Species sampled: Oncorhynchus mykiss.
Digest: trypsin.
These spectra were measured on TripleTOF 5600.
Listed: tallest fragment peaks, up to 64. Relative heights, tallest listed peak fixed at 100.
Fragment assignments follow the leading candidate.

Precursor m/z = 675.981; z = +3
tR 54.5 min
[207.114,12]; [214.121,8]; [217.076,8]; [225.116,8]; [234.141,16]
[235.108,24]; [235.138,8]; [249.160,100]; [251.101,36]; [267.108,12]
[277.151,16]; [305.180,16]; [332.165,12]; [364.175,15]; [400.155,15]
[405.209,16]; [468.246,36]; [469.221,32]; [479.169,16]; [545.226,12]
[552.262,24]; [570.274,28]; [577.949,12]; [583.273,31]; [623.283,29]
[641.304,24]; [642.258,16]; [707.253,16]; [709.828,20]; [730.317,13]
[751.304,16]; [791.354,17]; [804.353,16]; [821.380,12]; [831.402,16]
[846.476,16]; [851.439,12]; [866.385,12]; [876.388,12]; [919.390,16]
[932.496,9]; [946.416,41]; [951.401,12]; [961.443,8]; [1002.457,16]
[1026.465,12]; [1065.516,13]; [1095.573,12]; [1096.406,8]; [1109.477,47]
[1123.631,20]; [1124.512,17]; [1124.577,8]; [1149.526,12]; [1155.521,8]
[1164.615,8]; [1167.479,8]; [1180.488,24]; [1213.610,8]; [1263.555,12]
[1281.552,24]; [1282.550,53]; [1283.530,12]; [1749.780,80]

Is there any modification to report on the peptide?
Modifications to report: none.

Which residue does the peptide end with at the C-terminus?
Lysine, symbol K.

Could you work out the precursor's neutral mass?
2024.921 Da, calculated as (m/z − 1.00728) × 3.

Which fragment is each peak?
[(249.160, "a2"), (1749.780, "y15"), (1109.477, "y9"), (946.416, "y8"), (468.246, "y4"), (469.221, "int(PAYH)"), (583.273, "y5"), (235.108, "int(AY)"), (1281.552, "y11"), (641.304, "int(PAYHTA)"), (709.828, "y12(2+)"), (791.354, "y13(2+)"), (831.402, "y7"), (234.141, "y2"), (305.180, "y3"), (277.151, "b2"), (364.175, "b6-H2O(2+)"), (207.114, "int(AY-CO)"), (866.385, "y15-H2O(2+)"), (1263.555, "y11-H2O")]

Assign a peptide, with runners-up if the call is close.
IYPAYHTAYDTFDYASK, 0.99

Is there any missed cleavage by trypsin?
No missed cleavages.